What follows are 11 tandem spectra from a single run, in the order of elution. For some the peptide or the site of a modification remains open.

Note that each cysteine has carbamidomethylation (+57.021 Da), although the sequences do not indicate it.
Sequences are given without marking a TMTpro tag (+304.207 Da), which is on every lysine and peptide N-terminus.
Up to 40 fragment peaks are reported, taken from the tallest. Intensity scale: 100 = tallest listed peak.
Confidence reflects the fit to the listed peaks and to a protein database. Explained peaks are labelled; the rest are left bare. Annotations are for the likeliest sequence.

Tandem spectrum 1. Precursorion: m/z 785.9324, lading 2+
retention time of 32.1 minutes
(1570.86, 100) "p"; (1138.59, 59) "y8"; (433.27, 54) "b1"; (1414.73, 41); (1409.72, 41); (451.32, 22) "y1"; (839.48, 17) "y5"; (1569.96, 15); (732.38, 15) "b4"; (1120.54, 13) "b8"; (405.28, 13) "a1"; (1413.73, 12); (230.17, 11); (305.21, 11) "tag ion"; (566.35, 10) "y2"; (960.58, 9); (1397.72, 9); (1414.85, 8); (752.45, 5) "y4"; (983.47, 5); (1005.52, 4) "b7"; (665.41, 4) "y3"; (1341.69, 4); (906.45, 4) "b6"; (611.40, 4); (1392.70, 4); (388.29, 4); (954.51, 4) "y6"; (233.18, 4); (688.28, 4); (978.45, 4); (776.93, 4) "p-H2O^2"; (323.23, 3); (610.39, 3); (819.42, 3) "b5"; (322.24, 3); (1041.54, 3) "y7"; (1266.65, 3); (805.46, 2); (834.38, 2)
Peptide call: QPSDSSVDK (confidence 99%)
Mods: only the fixed ones; Share of listed intensity explained: 64%; Backbone bonds with an ion: 8 of 8

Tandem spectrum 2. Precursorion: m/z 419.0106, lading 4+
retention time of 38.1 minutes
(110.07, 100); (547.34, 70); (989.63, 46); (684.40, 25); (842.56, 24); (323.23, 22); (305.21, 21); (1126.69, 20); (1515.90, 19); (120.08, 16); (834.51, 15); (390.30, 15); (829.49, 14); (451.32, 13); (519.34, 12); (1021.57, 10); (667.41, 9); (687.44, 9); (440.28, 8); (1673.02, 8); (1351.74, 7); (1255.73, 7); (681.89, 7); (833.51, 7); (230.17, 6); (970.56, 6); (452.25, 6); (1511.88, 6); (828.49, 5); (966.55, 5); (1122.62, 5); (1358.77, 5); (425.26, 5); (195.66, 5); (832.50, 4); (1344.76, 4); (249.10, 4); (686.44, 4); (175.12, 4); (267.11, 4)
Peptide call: not identified

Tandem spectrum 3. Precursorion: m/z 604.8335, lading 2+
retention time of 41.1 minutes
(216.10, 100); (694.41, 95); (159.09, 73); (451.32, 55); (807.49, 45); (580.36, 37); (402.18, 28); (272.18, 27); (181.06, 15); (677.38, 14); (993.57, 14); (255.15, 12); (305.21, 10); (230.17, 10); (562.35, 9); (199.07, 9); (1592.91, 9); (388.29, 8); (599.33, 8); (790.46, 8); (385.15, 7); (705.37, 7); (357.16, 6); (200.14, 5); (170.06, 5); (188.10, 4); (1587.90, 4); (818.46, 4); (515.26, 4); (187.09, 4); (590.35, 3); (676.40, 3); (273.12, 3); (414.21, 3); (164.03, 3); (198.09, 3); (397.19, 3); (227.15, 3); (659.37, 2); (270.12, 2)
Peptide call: not identified

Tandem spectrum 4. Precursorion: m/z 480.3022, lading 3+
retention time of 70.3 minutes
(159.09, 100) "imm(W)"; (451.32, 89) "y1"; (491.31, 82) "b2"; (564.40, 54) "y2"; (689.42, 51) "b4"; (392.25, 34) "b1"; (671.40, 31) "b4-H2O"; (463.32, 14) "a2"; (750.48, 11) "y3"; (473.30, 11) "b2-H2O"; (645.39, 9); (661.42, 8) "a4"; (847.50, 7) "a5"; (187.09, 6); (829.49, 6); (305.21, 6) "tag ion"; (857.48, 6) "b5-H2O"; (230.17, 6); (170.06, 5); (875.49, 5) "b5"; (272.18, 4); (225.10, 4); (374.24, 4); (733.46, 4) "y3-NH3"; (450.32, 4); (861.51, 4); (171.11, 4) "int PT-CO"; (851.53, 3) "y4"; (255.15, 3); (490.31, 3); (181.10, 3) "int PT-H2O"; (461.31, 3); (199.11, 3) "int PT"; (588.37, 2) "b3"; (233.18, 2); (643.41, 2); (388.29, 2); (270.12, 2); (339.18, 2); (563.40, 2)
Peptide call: SVPTWLK (confidence 99%)
Mods: only the fixed ones; Share of listed intensity explained: 88%; Backbone bonds with an ion: 6 of 6

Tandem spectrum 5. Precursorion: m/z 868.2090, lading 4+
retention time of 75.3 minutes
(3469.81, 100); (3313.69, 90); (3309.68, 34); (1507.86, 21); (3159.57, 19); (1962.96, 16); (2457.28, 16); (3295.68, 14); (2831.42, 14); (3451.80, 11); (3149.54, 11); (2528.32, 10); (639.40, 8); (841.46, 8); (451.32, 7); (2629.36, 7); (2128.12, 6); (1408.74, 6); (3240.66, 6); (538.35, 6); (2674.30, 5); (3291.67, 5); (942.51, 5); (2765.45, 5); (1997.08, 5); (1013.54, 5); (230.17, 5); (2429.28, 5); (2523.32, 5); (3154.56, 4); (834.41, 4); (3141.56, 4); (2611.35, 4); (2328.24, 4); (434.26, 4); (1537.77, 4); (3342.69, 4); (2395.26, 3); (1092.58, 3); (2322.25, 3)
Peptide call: none found

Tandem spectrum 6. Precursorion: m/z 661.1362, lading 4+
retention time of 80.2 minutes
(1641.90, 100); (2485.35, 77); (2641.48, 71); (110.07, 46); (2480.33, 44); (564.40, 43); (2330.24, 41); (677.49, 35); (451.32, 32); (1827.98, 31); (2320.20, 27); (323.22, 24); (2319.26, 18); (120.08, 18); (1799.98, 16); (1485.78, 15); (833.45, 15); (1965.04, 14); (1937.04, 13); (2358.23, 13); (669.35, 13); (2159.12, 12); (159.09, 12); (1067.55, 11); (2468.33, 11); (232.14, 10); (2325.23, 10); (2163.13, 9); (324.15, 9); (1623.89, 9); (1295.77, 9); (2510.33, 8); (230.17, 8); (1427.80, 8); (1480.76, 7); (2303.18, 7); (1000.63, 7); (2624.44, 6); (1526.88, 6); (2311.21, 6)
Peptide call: unidentified

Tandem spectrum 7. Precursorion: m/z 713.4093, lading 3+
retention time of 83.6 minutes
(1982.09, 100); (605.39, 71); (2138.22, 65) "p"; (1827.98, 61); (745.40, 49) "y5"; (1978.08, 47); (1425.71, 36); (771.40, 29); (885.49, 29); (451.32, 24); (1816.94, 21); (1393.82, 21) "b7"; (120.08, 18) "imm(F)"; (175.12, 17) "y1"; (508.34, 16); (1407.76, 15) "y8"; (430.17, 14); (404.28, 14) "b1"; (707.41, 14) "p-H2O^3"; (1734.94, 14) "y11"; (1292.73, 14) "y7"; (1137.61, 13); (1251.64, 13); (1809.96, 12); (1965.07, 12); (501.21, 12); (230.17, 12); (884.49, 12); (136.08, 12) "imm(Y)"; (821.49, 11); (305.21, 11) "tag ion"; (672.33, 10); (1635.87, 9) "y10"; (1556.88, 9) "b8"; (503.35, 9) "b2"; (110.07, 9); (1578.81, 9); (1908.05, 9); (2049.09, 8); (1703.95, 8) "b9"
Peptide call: VVLDDKDYFLFR (confidence 99%)
Mods: only the fixed ones; Share of listed intensity explained: 34%; Backbone bonds with an ion: 8 of 11

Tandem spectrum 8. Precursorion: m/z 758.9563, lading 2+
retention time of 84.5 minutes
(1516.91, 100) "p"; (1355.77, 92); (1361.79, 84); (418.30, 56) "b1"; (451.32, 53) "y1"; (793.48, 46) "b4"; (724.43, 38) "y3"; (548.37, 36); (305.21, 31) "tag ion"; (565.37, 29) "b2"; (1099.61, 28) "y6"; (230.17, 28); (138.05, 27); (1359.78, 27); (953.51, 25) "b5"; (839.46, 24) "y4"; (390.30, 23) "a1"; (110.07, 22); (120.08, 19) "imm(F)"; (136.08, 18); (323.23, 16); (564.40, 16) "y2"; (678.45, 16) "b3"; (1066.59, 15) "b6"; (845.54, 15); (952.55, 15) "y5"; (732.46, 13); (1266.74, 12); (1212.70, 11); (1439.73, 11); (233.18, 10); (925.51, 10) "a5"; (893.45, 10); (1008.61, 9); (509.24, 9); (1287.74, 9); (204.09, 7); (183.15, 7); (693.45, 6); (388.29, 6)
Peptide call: LFLDCLK (confidence 99%)
Mods: only the fixed ones; Share of listed intensity explained: 53%; Backbone bonds with an ion: 6 of 6

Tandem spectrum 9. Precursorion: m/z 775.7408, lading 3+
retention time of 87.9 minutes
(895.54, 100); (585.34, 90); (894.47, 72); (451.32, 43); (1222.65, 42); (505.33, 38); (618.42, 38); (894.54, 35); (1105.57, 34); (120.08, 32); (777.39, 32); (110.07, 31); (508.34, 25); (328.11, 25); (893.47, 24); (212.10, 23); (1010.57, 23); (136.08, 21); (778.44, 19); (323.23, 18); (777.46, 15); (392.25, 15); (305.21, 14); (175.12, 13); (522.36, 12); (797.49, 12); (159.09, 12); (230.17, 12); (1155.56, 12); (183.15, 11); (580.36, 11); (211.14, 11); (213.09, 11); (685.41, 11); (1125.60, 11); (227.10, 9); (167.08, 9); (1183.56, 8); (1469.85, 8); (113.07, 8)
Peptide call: no reliable match

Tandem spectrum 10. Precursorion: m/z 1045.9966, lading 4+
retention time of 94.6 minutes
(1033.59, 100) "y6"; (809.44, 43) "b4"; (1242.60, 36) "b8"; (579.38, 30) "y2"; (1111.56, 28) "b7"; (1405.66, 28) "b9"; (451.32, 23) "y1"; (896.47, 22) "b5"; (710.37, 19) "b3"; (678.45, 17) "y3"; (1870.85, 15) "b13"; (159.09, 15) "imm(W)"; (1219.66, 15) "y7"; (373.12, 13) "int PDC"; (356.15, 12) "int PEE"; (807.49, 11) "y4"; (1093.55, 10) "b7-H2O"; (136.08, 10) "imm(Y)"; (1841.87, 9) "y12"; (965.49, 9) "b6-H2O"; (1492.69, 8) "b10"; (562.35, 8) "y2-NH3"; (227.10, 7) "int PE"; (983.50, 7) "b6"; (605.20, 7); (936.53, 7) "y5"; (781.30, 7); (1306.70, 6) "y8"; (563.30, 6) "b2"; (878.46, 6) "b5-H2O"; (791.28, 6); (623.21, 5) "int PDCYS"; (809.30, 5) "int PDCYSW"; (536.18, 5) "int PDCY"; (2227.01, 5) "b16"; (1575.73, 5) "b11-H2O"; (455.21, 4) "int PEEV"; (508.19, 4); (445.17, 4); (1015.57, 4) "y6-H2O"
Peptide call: EEFVSSQMYSTNYDQILPDCYSWPEEVQK (confidence 99%)
Mods: only the fixed ones; Share of listed intensity explained: 95%; Backbone bonds with an ion: 20 of 28

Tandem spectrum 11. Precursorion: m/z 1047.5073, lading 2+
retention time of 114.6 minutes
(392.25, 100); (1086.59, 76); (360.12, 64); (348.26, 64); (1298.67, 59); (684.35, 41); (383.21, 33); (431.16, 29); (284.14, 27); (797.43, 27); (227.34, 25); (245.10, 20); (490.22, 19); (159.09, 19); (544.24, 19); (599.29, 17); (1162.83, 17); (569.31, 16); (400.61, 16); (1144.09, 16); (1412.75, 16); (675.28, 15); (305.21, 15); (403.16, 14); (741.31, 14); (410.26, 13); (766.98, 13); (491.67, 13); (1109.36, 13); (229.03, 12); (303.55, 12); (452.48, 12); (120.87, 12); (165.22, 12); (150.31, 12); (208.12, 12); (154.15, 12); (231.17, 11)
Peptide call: no reliable match

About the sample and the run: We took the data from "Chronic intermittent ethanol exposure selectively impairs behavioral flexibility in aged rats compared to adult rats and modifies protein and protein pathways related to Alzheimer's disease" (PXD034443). The specimen is from Rattus norvegicus. Hippocampus homogenized in 8 M urea/HEPES by sonication, reduced with TCEP, alkylated with iodoacetamide, trypsin digested; TMTpro labelled, fractionated, phosphopeptides enriched for phospho runs; analysed on Q Exactive HF. Experimental condition: material: hippocampus; time: young adult (8 weeks old at start); tmt mix: ethanol gavage and water gavage rats; fraction: 18. Proteins were proteolysed with trypsin. Instrument | Q Exactive HF.